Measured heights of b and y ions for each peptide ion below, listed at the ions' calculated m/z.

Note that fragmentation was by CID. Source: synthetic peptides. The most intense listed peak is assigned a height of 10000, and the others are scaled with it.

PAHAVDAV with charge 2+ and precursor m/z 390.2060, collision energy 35
662.3256,10000 b7; 331.6665,9399 b7++; 476.2616,4199 b5; 591.2885,3999 b6; 189.1234,2100 y2;
296.1479,1899 b6++; 118.0863,1400 y1; 304.1503,1400 y3; 377.1932,1300 b4; 306.1561,500 b3;
403.2187,400 y4; 474.2558,300 y5; 238.6344,200 b5++

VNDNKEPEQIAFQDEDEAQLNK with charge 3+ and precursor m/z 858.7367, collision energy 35
1100.9851,10000 b19++; 1157.5271,9399 b20++; 1061.4746,9302 y9; 1214.5486,8599 b21++; 757.3677,6401 b13++;
700.3260,5898 b6; 937.9420,5298 y16++; 1036.9558,5098 b18++; 1336.6016,5000 y11; 693.3384,4900 b12++;
668.8044,4700 y11++; 1189.5331,4199 y10; 374.2398,3899 y3; 817.4050,3701 y7; 502.2984,3401 y4;
573.3355,3401 y5; 584.2856,3301 b10++; 1238.6012,3301 b11; 814.8812,3201 b14++; 946.4476,3201 y8;
1407.6387,3201 y12; 1001.4373,3101 b17++; 619.8042,3000 b11++; 1167.5641,3000 b10; 702.3781,2700 y6;
1002.4633,2200 y17++; 936.9160,2100 b16++; 1181.0457,2000 y20++; 1054.4800,1801 b9; 571.2834,1700 b5;
760.8650,1700 y13++; 879.4025,1600 b15++; 595.2702,1500 y10++; 704.3230,1500 y12++; 1123.5322,1400 y19++;
261.1557,1300 y2; 926.4214,1300 b8; 1385.6696,1300 b12; 527.7437,1100 b9++; 797.3788,500 b7;
824.8943,500 y14++; 443.1885,400 b4; 1520.7228,400 y13; 329.1456,300 b3; 1066.5107,300 y18++;
463.7143,200 b8++; 1238.0671,200 y21++; 1513.7281,200 b13; 889.4156,100 y15++

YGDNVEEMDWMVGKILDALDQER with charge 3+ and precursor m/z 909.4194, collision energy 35
1089.5139,10000 y18++; 837.4376,5801 y14++; 1090.5056,4500 b19++; 1024.9927,3401 y17++; 731.3682,2800 y6;
960.4713,2300 y16++; 959.4792,2200 y8; 846.3952,2100 y7; 1139.0481,2000 y19++; 1200.6583,1700 y10;
998.4449,1400 b17++; 629.3435,1300 y11++; 744.3979,1300 y13++; 1072.5634,1300 y9; 549.2303,1000 b5;
894.9511,1000 y15++; 678.8777,900 y12++; 660.3311,800 y5; 1257.6797,800 y11; 1282.0938,800 y22++;
1053.3829,700 b9; 1253.5830,700 y21++; 432.2201,600 y3; 807.3156,600 b7; 1196.0696,600 y20++;
547.2471,500 y4; 1469.5712,500 b12; 884.3895,400 b15++; 450.1619,300 b4; 536.7853,300 y9++;
600.8328,300 y10++; 938.3560,300 b8; 1239.4623,300 b10; 1276.5696,300 b22++; 1370.5028,300 b11;
336.1190,200 b3; 366.1878,200 y6++; 480.2433,200 y8++; 827.8474,200 b14++; 1033.9635,200 b18++;
1148.0190,200 b20++; 1212.0483,200 b21++; 1356.7482,200 y12; 330.6692,100 y5++; 1526.5927,100 b13

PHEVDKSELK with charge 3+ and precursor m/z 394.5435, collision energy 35
542.7853,10000 y9++; 461.7169,8999 b8++; 476.2715,8999 y4; 260.1969,6665 y2; 302.6869,6333 y5++;
518.2589,6001 b9++; 235.1190,4666 b2; 463.2299,4666 b4; 474.2558,4333 y8++; 578.2569,4333 b5;
360.2003,3667 y6++; 364.1616,3333 b3; 389.2395,3333 y3; 353.6796,2666 b6++; 409.7346,2666 y7++;
147.1128,1666 y1; 604.3665,1333 y5; 719.3934,1000 y6; 289.6321,667 b5++; 706.3519,667 b6;
238.6394,333 y4++